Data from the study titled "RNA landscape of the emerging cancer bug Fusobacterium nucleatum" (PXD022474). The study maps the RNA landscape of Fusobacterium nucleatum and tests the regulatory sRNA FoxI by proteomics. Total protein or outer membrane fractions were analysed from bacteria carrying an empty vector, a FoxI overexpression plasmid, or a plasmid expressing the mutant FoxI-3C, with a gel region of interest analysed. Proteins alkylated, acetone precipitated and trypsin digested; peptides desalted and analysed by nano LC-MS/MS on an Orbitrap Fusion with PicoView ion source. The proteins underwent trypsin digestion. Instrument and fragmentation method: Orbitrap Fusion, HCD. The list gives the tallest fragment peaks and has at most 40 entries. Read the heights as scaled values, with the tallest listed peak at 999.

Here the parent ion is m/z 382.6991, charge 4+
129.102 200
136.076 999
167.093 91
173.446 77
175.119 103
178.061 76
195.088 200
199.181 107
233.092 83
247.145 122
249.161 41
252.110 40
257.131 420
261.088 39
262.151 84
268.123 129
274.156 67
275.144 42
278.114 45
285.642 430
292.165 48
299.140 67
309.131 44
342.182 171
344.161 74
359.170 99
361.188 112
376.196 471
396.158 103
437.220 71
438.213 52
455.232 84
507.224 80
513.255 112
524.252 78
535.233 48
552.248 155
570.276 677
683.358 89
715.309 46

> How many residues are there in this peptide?
It has 12 residues.

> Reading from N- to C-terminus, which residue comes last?
R (arginine).

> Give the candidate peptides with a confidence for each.
* KYYNYLIGHNSR | very strong

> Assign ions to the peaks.
imm Y (136.076) | internal GH-CO (167.093) | y1 (175.119) | internal GH (195.088) | internal HN (252.110) | y4++ (257.131) | y2 (262.151) | b2-H2O (274.156) | b2-NH3 (275.144) | internal YN (278.114) | y5++ (285.642) | b2 (292.165) | internal GHN (309.131) | y6++ (342.182) | y3-NH3 (359.170) | y3 (376.196) | b3-H2O (437.220) | b3 (455.232) | y4 (513.255) | b4-NH3 (552.248) | y5 (570.276) | y6 (683.358) | b5-NH3 (715.309)

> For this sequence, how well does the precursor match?
The computed m/z is 382.6980; the error is therefore +2.8 ppm.